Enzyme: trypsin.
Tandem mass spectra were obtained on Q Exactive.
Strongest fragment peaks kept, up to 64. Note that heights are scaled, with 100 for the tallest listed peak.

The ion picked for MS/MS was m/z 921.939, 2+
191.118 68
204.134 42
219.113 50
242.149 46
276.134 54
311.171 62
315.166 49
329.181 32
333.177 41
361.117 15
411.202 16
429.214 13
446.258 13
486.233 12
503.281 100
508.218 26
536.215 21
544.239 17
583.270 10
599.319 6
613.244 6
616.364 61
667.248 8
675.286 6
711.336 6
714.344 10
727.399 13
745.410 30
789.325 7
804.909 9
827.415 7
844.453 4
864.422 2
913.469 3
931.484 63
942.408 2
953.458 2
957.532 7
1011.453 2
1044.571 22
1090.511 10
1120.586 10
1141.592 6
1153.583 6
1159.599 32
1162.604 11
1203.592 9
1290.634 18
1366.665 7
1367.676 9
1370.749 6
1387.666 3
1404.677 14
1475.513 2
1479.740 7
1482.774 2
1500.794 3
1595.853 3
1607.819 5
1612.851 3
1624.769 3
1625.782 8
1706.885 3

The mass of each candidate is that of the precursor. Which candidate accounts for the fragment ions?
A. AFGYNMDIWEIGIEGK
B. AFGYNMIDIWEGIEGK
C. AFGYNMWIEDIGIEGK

AFGYNMDIWEIGIEGK, listed as A. Matched b and y ions per candidate: 14 for A, 11 for B and 11 for C.

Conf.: firm
What each peak is:
191.118  a2
204.134  y2
219.113  b2
276.134  b3
315.166  y3-H2O
333.177  y3
361.117  int. NMD
411.202  int. IWE-H2O
429.214  int. IWE
446.258  y4
486.233  int. WEIG
503.281  y5
536.215  b5-NH3
544.239  int. DIWE
616.364  y6
667.248  b6-NH3
727.399  y7-H2O
745.410  y7
913.469  y8-H2O
931.484  y8
1044.571  y9
1141.592  y10-H2O
1159.599  y10
1290.634  y11
1387.666  y12-NH3
1404.677  y12
1624.769  y14